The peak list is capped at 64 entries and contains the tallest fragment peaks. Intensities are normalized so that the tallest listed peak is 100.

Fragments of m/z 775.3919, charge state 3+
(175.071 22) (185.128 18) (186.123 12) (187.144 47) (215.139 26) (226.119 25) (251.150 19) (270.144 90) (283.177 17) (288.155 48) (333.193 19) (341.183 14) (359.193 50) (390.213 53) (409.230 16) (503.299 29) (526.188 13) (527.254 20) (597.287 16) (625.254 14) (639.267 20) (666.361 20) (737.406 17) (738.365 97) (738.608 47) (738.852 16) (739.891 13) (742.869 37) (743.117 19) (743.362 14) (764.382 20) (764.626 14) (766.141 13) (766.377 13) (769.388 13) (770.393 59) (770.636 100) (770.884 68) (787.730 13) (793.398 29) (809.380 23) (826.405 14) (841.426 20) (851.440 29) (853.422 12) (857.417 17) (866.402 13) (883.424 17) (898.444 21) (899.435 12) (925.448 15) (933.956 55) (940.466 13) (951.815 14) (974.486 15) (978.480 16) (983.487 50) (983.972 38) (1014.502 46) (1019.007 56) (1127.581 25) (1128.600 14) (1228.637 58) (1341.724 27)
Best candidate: SSLAVADSDHLTIYNAYLGWK (99%)
Calculated monoisotopic mass: 2323.1485 Da | Backbone bonds with an ion: 16 of 20 | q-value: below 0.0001 | Source protein: ATP-dependent RNA helicase DHX29 (Dhx29, Q6PGC1) | Position in protein: 1125-1145 | Measured neutral mass: 2323.154 Da | Residues the ladder does not order: D7-D9, W20-K21
Fragment annotation:
| m/z | ion |
|---|---|
| 333.193 | y2 |
| 390.213 | y3 |
| 503.299 | y4 |
| 666.361 | y5 |
| 737.406 | y6 |
| 851.440 | y7 |
| 1014.502 | y8 |
| 1127.581 | y9 |
| 1228.637 | y10 |
| 1341.724 | y11 |
| 739.891 | y12^2 |
| 898.444 | y15^2 |
| 933.956 | y16^2 |
| 983.487 | y17^2 |
| 1019.007 | y18^2 |
| 175.071 | b2 |
| 288.155 | b3 |
| 359.193 | b4 |
| 925.448 | y16-NH3^2 |
| 974.486 | y17-H2O^2 |
| 270.144 | b3-H2O |
| 341.183 | b4-H2O |
| 769.388 | p-H2O^3 |
| 185.128 | internal LA |
| 187.144 | internal LT-CO |
| 215.139 | internal LT |
| 251.150 | internal HL |

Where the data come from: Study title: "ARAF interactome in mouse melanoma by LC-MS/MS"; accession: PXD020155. Sample origin: Mus musculus. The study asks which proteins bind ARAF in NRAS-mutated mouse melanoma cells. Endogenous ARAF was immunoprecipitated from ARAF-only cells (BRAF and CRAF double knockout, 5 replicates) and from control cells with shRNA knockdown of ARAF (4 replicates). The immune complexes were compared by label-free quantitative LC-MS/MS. The sample: strain: NRAS-mutated mouse melanoma cells; material: cultured melanoma cells; medium: HAM F-12 with 10% fetal bovine serum; extract: anti-ARAF immunoprecipitation, on-bead tryptic digest. Enzyme used for proteolysis: trypsin. The mass spectrometer used was Q Exactive HF-X, with HCD as the fragmentation method.